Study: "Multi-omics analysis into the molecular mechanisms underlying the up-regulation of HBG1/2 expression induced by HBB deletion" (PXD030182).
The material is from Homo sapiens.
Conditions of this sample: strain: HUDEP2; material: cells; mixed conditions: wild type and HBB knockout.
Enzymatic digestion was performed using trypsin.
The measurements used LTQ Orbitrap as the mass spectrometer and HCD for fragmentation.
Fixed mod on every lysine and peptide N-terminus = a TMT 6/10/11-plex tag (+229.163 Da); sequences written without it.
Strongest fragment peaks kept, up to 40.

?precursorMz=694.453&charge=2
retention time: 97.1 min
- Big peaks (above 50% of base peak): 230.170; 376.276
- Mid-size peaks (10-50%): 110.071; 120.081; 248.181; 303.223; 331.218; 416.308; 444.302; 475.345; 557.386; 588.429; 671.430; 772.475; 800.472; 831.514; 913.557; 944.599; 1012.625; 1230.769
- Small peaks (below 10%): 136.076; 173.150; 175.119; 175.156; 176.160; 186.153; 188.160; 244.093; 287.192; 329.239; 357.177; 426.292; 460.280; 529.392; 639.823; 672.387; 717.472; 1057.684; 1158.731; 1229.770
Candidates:
1. TLINELVK: 99%
Modifications: only the fixed ones
Elemental formula: C58[13C]8H116N12[15N]2O17
Matched intensity: 74%
From protein: Cytoplasmic dynein 1 heavy chain 1 (DYNC1H1, Q14204)
Order taken from the database: none
What each peak is:
376.276: y1
475.345: y2
588.429: y3
717.472: y4
831.514: y5
944.599: y6
1057.684: y7
331.218: b1
444.302: b2
557.386: b3
671.430: b4
800.472: b5
913.557: b6
1012.625: b7
426.292: b2-H2O
303.223: a1
416.308: a2
529.392: a3
772.475: a5
244.093: int. NE
357.177: int. INE
230.170: cleaved tag